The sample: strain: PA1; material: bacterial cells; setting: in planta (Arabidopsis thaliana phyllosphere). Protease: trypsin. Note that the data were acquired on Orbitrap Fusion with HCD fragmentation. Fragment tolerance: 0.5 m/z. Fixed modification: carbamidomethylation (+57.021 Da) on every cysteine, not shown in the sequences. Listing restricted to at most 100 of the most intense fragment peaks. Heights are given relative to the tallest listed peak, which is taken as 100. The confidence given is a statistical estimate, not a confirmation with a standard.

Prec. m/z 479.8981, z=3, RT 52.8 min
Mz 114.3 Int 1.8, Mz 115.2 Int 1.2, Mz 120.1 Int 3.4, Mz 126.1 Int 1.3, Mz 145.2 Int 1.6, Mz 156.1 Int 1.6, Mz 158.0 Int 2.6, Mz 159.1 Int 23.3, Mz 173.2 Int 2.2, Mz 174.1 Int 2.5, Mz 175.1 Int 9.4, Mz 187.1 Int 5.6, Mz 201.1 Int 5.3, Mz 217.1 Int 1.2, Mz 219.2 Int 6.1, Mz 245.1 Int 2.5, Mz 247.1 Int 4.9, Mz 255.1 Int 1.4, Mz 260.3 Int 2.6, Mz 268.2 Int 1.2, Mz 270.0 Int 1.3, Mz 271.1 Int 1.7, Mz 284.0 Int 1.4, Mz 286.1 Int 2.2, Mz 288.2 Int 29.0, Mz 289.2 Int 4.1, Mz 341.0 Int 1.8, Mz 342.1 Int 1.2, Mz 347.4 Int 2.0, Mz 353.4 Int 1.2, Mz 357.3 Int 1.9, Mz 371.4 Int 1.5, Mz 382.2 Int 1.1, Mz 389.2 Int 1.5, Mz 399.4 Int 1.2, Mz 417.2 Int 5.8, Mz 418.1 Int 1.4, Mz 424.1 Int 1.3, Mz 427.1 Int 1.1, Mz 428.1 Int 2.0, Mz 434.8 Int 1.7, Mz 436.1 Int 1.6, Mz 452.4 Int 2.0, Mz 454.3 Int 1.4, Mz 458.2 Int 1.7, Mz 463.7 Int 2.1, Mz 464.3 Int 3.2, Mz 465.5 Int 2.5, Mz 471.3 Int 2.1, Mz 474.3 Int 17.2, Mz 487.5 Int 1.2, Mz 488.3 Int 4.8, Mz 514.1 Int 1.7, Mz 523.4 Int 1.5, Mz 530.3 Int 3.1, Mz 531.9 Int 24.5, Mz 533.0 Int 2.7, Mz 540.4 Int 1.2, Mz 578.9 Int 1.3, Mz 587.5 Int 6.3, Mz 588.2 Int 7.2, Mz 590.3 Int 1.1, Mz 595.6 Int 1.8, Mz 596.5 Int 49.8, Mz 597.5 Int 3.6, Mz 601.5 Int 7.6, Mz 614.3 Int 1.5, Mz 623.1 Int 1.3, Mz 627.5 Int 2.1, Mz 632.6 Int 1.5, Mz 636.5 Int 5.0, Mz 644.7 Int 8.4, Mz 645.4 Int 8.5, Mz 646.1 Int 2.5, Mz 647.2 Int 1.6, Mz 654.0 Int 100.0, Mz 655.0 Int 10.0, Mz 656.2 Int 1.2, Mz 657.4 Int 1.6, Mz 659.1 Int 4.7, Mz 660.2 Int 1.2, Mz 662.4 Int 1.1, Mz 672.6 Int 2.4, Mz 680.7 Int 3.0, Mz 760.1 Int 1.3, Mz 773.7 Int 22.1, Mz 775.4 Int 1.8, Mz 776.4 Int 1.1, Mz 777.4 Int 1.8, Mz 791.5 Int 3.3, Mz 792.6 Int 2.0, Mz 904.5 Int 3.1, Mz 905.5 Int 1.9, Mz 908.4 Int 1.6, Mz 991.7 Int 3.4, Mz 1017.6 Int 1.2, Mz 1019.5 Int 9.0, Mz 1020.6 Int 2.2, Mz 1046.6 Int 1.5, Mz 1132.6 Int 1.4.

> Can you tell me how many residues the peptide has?
11 amino acid residues.

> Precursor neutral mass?
1436.672 Da, found by subtracting 1.00728 from the m/z and multiplying the difference by 3.

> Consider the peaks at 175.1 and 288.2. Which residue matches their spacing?
Observed difference: 113.1. Matching residue: leucine or isoleucine (L/I). Residue mass: 113.1.

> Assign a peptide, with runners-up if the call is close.
MDEDRFNIELR, 99%

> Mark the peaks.
120.1,imm(F)
175.1,y1+
247.1,b2+
288.2,y2+
417.2,y3+
418.1,y3+ isotope
474.3,y7++
530.3,y4+
531.9,y8++
596.5,y9++
654.0,y10++
791.5,y6+
792.6,y6+ isotope

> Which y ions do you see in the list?
y1, y2, y3, y4, y6, y7, y8, y9 and y10.

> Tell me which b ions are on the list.
b2.

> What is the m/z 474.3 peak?
Peak at m/z 474.3, assigned y7++: the last 7 residues (RFNIELR), charge 2+.